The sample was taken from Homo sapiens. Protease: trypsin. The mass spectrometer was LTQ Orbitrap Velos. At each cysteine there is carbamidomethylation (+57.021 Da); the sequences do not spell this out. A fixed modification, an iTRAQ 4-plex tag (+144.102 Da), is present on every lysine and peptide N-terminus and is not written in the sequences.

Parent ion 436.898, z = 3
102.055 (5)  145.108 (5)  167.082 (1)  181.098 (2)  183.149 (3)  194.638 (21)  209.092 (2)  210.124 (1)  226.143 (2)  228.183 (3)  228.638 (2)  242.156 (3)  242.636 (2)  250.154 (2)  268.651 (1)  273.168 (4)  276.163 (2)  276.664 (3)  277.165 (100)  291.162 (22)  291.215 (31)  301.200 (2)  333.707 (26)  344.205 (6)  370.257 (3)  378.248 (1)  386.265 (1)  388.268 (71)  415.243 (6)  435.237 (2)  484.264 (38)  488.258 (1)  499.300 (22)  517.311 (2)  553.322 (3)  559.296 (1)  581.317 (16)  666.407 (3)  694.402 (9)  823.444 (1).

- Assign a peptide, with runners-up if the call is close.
  QAAS(ph)PLEPK, probability 99%

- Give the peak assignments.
  imm(E) at 102.055, tag ion at 145.108, y2 2+ at 194.638, y3-H2O 2+ at 250.154, b1 at 273.168, y1 at 291.215, b2 at 344.205, y2-H2O at 370.257, y2 at 388.268, b3 at 415.243, b4-H3PO4 at 484.264, y3-H2O at 499.300, y3 at 517.311, b5-H3PO4 at 581.317, b6-H3PO4 at 694.402, b7-H3PO4 at 823.444

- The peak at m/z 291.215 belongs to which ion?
  The annotation at m/z 291.215 is y1, which stands for the last residue (K), charge 1+.

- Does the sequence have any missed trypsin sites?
  No site was missed.